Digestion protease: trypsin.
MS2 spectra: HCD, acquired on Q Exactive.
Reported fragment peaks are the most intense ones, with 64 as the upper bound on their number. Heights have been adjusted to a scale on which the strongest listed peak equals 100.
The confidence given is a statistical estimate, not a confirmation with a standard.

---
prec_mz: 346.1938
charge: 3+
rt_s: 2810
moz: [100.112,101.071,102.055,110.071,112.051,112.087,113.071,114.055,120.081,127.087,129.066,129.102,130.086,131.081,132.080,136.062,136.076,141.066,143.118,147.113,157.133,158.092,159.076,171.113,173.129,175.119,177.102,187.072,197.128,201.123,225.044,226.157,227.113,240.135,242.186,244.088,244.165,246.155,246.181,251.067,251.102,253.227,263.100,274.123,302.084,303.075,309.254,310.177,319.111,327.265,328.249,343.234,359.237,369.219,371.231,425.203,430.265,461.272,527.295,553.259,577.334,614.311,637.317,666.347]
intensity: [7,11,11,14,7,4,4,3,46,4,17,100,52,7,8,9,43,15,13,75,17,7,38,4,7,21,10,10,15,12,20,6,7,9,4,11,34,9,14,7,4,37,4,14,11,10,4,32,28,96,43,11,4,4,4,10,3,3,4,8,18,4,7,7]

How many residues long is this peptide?
A total of 9 residues.

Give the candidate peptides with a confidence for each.
IKELGADYK
Est. probability: 0.98
Could also be: none

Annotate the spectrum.
129.10 y1-H2O+ | 147.11 y1+ | 130.09 y1-NH3+ | 136.08 immonium Y | 310.18 y2+ | 343.23 a3+ | 102.06 immonium E | 425.20 y3+ | 553.26 y5+ | 666.35 y6+ | 371.23 b3+ | 242.19 b2+

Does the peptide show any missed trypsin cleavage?
1 left uncut: after K2.

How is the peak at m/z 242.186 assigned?
Assignment for m/z 242.186: b2+, i.e. the first 2 residues (IK), charge 1+.

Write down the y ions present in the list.
y1, y2, y3, y5 and y6.